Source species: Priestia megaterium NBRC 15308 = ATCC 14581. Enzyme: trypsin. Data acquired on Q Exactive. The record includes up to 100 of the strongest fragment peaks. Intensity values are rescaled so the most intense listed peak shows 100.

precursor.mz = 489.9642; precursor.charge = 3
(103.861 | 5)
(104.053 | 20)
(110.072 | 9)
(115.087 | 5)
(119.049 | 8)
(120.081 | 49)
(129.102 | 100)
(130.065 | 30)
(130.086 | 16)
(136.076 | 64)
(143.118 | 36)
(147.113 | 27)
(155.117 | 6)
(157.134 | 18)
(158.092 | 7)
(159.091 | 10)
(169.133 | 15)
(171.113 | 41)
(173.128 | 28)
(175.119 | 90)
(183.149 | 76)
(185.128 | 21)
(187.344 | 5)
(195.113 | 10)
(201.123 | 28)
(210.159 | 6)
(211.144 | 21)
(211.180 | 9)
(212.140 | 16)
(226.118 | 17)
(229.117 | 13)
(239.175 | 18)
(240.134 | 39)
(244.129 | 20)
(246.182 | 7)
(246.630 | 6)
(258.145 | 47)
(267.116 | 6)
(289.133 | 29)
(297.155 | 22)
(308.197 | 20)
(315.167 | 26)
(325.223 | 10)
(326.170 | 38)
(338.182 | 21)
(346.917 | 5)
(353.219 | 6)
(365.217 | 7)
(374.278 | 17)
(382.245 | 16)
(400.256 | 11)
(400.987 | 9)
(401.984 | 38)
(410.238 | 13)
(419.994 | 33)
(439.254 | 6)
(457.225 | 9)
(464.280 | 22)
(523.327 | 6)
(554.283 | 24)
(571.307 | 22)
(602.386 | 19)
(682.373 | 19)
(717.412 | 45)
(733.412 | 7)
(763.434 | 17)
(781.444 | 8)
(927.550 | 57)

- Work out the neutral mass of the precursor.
  1466.871 Da. Working: subtract the proton mass 1.00728 from the m/z, then multiply by 3.

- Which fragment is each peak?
  147.113 y1+, 246.182 y2+, 374.278 y3+, 602.386 y5+, 717.412 y6+, 927.550 y8+, 464.280 y8++, 171.113 b2+, 258.145 b3+, 129.102 y1-H2O+, 130.086 y1-NH3+, 240.134 b3-H2O+, 353.219 b4-H2O+, 410.238 b5-H2O+, 523.327 b6-H2O+, 143.118 a2+, 315.167 int. GSLG, 326.170 int. PID, 439.254 int. IPID, 554.283 int. PIDLD, 682.373 int. PIDLDK

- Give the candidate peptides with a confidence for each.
  1. IGSLGIPIDLDKVK, probability 0.99

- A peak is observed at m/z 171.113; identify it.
  m/z 171.113 is due to b2+, that is, the first 2 residues (IG), charge 1+.

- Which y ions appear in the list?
  y1, y2, y3, y5, y6 and y8.

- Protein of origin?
  Succinate CoA transferase family protein (BG04_5186, A0A0B6AS67), residues 201 to 214.